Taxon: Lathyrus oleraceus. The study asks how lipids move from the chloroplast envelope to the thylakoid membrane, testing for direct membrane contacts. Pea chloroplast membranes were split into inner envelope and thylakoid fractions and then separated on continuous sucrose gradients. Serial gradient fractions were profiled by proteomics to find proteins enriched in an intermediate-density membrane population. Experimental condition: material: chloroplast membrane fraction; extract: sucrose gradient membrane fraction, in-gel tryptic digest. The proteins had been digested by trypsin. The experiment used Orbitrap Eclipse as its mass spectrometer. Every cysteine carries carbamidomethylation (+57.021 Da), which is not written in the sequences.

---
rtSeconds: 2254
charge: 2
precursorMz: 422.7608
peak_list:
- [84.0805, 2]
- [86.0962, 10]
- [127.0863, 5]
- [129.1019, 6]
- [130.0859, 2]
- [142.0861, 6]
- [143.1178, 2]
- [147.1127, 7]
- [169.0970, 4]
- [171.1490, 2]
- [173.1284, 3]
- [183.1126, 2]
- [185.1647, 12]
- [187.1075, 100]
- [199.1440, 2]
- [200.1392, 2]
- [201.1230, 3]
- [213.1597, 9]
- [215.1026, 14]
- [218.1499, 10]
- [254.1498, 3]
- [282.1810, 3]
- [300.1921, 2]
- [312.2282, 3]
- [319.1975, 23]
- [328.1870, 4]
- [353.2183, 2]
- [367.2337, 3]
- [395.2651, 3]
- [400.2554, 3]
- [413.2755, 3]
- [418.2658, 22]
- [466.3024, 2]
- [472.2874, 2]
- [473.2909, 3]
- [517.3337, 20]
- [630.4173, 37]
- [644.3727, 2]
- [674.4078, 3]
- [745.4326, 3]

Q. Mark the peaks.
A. imm. K-NH3 (84.0805); imm. L/I (86.0962); y1-H2O (129.1019); y1-NH3 (130.0859); y1 (147.1127); internal-VV-CO (171.1490); internal-VL-CO (185.1647); a2 (187.1075); internal-VV (199.1440); y2-H2O (200.1392); y2-NH3 (201.1230); internal-VL (213.1597); b2 (215.1026); y2 (218.1499); a3 (300.1921); internal-VLV (312.2282); y3 (319.1975); b3 (328.1870); y4-H2O (400.2554); internal-LVVT (413.2755); y4 (418.2658); y5 (517.3337); y6 (630.4173)

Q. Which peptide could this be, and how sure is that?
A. DVLVVTAK
Confidence: 0.99
Alternative assignments: nothing close

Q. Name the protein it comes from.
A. ADP,ATP carrier protein (KIW84_077087, A0A9D4W1I7, Pisum sativum), residues 132 to 139.

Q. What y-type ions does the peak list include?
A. y1, y2, y3, y4, y5 and y6.

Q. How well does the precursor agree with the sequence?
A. Expected m/z 422.7606; deviation +0.6 ppm.

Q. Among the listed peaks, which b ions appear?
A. b2 and b3.